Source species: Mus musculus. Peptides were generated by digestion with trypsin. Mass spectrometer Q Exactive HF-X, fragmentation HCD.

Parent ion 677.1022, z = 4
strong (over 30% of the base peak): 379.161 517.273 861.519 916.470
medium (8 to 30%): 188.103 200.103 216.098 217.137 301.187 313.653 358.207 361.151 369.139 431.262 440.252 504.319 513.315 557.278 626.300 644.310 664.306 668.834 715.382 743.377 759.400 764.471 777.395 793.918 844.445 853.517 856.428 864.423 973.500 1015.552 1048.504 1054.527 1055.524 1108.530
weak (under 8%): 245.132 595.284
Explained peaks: y5 at 517.27 | y7 +EL at 759.40 | y9 +KQ at 1015.55 | y14++ at 793.92 | y15++ +T at 844.45 | b6 at 557.28 | b7 +S at 644.31 | b8 +V at 743.38 | y17-NH3++ at 973.50 | b7-H2O at 626.30 | b7-H2O++ at 313.65 | a8 at 715.38
What it could be:
1. TRGGGQSVQFTDIETLKQELPTGSR (confidence 90%)
Calculated mass: 2704.3780 Da
Share of listed intensity explained: 27%
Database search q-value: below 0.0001
Taxon: Mus musculus
Stretches of unproven order: T1-Q6, Q9-F10, D12-L16, K17-Q18, E19-L20, P21-R25
Probably co-isolated: SQIHEPENLMPTQIIPGK, 3+, precursor 678.02. Ions: b2 at 216.10 | y3 at 301.19 | b5 at 595.28 | y8 at 853.52 | b9 at 1048.50